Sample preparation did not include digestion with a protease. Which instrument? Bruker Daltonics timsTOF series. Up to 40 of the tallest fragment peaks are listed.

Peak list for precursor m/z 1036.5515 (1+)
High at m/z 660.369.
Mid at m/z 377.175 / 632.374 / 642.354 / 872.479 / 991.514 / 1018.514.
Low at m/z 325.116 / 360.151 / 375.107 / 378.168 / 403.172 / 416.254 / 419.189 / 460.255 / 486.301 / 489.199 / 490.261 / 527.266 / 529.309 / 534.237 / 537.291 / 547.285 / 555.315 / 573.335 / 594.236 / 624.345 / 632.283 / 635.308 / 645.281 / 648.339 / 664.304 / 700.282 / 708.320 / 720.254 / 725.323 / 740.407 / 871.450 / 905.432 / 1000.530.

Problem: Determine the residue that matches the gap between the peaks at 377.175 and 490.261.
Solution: The gap is 113.086, which matches leucine or isoleucine (L/I), residue mass 113.084.

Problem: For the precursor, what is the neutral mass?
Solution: Applying (m/z − 1.00728) × 1 yields 1035.544 Da.

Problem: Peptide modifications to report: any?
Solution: The answer is no.

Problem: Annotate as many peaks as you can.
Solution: 377.175 y3+, 419.189 int(LMSS), 460.255 b4+, 490.261 y4+, 547.285 b5+, 632.374 a6+, 642.354 b6-H2O+, 660.369 b6+, 871.450 b8+, 1018.514 precursor-H2O+

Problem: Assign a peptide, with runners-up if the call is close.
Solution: KLMSSLPNF
Est. probability: 99%